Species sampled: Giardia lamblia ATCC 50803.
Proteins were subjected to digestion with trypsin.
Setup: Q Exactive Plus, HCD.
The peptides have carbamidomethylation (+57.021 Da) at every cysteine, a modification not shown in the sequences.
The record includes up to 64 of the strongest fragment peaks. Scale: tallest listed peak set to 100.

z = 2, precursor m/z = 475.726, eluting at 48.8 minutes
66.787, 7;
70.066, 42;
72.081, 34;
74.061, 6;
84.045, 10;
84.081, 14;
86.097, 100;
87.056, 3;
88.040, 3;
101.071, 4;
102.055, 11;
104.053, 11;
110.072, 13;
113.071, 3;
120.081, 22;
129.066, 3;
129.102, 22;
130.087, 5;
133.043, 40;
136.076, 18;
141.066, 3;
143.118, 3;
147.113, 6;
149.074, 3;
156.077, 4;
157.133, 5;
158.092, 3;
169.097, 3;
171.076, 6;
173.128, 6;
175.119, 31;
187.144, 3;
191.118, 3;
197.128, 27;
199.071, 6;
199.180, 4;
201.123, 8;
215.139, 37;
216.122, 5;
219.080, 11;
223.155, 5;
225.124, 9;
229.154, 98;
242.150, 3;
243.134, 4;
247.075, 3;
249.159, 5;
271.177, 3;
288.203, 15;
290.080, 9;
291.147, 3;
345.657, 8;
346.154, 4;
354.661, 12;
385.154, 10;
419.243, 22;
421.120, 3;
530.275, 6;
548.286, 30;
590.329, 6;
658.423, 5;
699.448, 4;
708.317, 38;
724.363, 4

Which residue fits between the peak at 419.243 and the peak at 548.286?
The gap equals 129.043 and corresponds to glutamate (E), which has a residue mass of 129.043.

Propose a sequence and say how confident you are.
ELCEMLR
Probability: 0.99

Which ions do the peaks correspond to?
y1 (175.12), y2 (288.20), y3 (419.24), y4 (548.29), y5 (708.32), y5++ (354.66), b2 (243.13), y1-NH3 (158.09), y2-NH3 (271.18), y4-H2O (530.28), y5-H2O++ (345.66), b2-H2O (225.12), b3-H2O (385.15), a1 (102.06), a2 (215.14), CE internal (290.08), CEM internal (421.12), Imm-E-H2O (84.05), Imm-L/I (86.10), Imm-M (104.05), Imm-C(cam) (133.04)

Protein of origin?
non-specific serine/threonine protein kinase (GL50803_00101534, A8B8Y7, Giardia intestinalis), residues 278 to 284.